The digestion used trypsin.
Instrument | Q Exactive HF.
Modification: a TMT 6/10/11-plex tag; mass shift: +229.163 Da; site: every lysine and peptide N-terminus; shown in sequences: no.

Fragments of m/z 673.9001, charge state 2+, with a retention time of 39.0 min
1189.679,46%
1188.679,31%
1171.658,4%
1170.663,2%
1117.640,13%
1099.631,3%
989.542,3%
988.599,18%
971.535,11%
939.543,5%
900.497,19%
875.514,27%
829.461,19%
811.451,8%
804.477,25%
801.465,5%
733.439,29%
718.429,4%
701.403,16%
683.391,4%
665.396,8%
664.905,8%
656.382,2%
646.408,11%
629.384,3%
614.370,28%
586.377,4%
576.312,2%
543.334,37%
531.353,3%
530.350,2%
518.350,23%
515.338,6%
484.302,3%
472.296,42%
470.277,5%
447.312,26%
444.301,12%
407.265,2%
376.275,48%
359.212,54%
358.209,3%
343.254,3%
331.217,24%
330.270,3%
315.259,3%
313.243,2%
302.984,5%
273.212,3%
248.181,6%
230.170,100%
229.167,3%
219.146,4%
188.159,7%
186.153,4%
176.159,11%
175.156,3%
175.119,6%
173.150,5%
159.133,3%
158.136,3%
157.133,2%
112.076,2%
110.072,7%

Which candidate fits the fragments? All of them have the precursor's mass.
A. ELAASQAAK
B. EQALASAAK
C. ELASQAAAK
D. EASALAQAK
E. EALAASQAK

A. Matching the b and y ions to the spectrum gives 16 for A, 8 for B, 12 for C, 8 for D and 10 for E.

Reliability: 0.99
Identified fragments: 230.170 is intact tag; 331.217 is a_1; 359.212 is b_1; 376.275 is y_1; 444.301 is a_2; 447.312 is y_2; 472.296 is b_2; 515.338 is a_3; 518.350 is y_3; 543.334 is b_3; 586.377 is a_4; 614.370 is b_4; 629.384 is y_4-NH3; 646.408 is y_4; 664.905 is prec-H2O++; 665.396 is prec-NH3++; 683.391 is b_5-H2O; 701.403 is b_5; 733.439 is y_5; 801.465 is a_6; 804.477 is y_6; 811.451 is b_6-H2O; 829.461 is b_6; 875.514 is y_7; 900.497 is b_7; 971.535 is b_8; 988.599 is y_8